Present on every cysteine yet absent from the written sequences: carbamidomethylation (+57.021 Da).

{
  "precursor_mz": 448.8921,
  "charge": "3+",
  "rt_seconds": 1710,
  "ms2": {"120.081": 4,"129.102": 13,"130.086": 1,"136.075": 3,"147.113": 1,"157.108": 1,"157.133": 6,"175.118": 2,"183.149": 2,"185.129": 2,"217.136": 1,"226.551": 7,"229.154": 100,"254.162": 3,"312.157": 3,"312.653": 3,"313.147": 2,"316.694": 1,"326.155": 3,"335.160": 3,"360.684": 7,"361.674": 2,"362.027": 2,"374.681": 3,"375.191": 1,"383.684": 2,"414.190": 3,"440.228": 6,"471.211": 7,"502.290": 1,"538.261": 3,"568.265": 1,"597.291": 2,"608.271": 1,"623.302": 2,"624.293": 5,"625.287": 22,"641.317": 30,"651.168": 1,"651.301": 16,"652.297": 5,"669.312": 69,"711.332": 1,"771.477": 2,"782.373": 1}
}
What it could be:
#1 ALKEAFM(+15.99)YNNK | fairly high, 90%
Monoisotopic mass: 1343.6544 Da; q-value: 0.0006; Source protein: ABC transporter substrate-binding protein (CBS1_00510, A0ABX5QPI8); Protein positions: 114-124; Order taken from the database: A1-L2, K3-M7, Y8-N10
Fragment matches:
- 147.11: y1
- 538.26: y4
- 185.13: b2
- 129.10: y1-H2O
- 130.09: y1-NH3
- 157.13: a2
- 120.08: Imm-F
- 136.08: Imm-Y

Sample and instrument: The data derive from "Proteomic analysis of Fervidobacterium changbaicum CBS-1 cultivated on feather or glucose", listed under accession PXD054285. Material from Fervidobacterium changbaicum was analysed. Bead-beating protein extraction, short SDS-PAGE migration, single band excision, cysteine alkylation, trypsin digestion; Exploris 480 data-dependent acquisition, label-free spectral counting. Sample conditions: strain: CBS-1; genome: CP026721. enzyme=trypsin. Mass spectrometer used: Orbitrap Exploris 480.